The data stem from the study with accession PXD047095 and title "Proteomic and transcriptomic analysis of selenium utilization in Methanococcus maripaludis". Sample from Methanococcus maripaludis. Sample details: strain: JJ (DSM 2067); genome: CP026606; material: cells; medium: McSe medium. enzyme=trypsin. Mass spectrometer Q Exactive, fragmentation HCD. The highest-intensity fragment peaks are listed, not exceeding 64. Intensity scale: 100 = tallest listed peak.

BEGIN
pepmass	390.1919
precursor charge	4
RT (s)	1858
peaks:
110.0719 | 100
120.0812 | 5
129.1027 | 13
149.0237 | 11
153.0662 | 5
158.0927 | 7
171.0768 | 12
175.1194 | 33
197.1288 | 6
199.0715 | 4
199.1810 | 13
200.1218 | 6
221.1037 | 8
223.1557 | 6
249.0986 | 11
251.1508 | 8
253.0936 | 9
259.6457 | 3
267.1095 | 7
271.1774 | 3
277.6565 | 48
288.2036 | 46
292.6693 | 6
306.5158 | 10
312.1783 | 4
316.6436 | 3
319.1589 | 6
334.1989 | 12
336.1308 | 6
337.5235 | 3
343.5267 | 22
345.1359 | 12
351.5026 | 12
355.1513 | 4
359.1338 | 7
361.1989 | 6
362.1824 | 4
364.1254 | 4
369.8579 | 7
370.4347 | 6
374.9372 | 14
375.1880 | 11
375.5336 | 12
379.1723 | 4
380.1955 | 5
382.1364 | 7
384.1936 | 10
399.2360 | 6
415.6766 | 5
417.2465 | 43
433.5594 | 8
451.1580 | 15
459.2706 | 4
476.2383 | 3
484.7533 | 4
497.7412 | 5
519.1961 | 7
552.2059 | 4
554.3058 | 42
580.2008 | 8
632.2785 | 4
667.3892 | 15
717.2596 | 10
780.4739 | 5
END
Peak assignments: {"110.0719": "immonium H", "158.0927": "y1-NH3", "175.1194": "y1", "200.1218": "y3-H2O^2", "223.1557": "HL-CO internal", "249.0986": "EH-H2O internal", "251.1508": "HL internal", "253.0936": "HD internal", "267.1095": "EH internal", "271.1774": "y2-NH3", "277.6565": "y4^2", "288.2036": "y2", "306.5158": "y7^3", "334.1989": "y5^2", "362.1824": "EHL-H2O internal", "364.1254": "EHD-H2O internal", "380.1955": "EHL internal", "382.1364": "EHD internal", "399.2360": "y3-H2O", "417.2465": "y3", "433.5594": "y10^3", "459.2706": "y7^2", "519.1961": "HDEH internal", "554.3058": "y4", "667.3892": "y5", "780.4739": "y6"}
Candidates, best first: {"[Carbamyl]-SEHDEHLIHEIR": "55%"}